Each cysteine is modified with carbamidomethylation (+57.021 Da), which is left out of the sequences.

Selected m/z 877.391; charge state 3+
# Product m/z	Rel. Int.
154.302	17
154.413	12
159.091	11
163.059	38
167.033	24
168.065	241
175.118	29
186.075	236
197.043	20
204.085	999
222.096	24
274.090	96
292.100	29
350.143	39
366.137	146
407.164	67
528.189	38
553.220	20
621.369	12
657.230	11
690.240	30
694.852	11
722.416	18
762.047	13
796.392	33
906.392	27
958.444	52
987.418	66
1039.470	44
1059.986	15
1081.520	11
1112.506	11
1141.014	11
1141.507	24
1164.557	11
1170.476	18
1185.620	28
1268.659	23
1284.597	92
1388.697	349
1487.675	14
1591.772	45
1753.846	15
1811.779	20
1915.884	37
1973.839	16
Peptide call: SYNVTSVLFR with an N-glycan of about 1445 Da, composition not settled
Probability correct: 90%
Peak identities: y1 = 175.118 | y5 = 621.369 | y6 = 722.416 | ox HexNAc-2H2O = 168.065 | ox HexNAc-H2O = 186.075 | ox HexNAc = 204.085 | ox HexHexNAc = 366.137 | ox Hex2HexNAc = 528.189 | Y1 2+ = 694.852 | Y2 2+ = 796.392 | Y4 2+ = 958.444 | Y5 2+ = 1039.470 | Y0 = 1185.620 | Y1 = 1388.697 | Y2 = 1591.772 | Y3 = 1753.846 | Y4 = 1915.884

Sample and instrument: Peptides were generated by digestion with trypsin. Fragmentation technique: HCD.